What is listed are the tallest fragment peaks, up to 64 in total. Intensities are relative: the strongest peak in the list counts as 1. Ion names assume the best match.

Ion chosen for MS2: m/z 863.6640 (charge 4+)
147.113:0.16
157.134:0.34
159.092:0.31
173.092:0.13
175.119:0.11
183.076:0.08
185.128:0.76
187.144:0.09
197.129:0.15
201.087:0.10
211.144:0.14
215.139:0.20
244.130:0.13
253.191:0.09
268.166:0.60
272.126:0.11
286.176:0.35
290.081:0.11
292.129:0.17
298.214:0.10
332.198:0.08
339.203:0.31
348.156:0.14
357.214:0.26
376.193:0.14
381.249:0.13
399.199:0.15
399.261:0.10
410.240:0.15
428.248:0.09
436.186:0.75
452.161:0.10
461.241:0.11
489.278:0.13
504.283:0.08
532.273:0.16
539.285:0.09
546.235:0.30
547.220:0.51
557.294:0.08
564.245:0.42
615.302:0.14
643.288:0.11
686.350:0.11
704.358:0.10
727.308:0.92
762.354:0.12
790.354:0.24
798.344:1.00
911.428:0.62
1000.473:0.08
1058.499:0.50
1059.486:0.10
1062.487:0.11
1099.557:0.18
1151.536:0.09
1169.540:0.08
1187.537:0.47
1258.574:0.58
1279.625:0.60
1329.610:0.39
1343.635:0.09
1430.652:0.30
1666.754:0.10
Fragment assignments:
y1: 175.119
y3: 376.193
y4: 489.278
b5: 643.288
b6: 790.354
b9: 1099.557
a6: 762.354
imm(W): 159.092
Candidate peptides:
  LYNDHFPLVIWQTGSGTQSNM[+15.9949]NTNEVISNR [60%]
Apparently also in the isolation window: LALTAAEFLAYQC[+57.0215]EK/2 at m/z 864.44, with y1 147.113, b2 185.128, b3 298.214, b4 399.261, y3 436.186, y4 564.245, y5 727.308, y6 798.344, y7 911.428, y8 1058.499, y9 1187.537, y10 1258.574, y11 1329.610

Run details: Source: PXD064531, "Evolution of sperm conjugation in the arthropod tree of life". Sample conditions: organism: Cuerna striata; material: spermatostyles (pooled from several males); extract: SDS-PAGE gel slice, in-gel tryptic digest; fraction: gel slice 4. The proteins were cleaved with trypsin. Data were collected on Orbitrap Fusion Lumos.